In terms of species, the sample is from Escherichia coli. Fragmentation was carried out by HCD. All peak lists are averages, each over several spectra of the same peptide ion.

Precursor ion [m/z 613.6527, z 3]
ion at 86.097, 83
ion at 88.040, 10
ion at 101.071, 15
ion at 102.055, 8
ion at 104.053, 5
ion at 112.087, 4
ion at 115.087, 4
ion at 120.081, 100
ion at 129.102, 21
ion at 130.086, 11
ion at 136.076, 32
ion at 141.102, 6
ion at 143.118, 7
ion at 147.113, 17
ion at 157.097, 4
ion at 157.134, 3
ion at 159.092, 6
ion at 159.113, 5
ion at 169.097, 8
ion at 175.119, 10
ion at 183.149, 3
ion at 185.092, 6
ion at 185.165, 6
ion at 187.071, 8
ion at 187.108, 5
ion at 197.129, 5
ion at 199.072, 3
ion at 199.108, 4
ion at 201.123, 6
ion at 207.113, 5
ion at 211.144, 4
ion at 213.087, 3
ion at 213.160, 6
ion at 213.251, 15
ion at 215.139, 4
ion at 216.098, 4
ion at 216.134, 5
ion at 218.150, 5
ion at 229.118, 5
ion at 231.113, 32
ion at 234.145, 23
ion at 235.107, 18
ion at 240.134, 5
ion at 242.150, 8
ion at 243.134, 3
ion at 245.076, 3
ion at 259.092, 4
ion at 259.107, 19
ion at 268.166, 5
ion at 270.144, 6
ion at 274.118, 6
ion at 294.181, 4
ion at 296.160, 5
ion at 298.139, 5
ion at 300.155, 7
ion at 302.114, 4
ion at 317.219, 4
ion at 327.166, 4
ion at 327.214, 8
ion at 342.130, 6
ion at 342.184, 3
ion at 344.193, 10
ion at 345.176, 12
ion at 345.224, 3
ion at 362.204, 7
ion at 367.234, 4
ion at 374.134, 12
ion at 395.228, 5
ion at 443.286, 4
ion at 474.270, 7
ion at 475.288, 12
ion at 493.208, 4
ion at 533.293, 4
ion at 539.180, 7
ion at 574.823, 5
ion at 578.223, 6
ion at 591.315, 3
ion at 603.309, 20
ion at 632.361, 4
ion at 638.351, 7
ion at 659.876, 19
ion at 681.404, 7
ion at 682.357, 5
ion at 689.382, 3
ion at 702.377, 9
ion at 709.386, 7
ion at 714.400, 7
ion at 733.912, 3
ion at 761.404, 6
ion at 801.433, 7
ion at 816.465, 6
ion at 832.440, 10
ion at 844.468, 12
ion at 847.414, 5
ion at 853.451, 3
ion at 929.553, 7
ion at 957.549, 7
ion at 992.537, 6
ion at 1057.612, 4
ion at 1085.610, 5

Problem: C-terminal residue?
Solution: Lysine, written K.

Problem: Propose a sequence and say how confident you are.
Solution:
* Q(-17.03)FDFGLRPSVAYLQSK 0.99

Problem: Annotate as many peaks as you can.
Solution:
ion	m/z
imm. L/I	86.097
imm. D	88.040
imm. Q	101.071
imm. R-NH3	112.087
imm. F	120.081
y1-H2O	129.102
y1-NH3	130.086
imm. Y	136.076
y1	147.113
PS-CO internal	157.097
SV-CO internal	159.113
SV-H2O internal	169.097
PS internal	185.092
SV internal	187.108
AY-CO internal	207.113
QS internal	216.098
y2-H2O	216.134
a2	231.113
y2	234.145
AY internal	235.107
LQ internal	242.150
b2	259.107
GLR internal	327.214
y3-H2O	344.193
y3-NH3	345.176
y3	362.204
b3	374.134
y4	475.288
y10++	574.823
b5	578.223
y5	638.351
y12++	659.876
y6	709.386
b7	847.414
y9	992.537

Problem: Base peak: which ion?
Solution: Identity of m/z 120.081: imm. F - the immonium ion of phenylalanine.

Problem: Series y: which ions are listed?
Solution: y1, y2, y3, y4, y5, y6, y9, y10 and y12.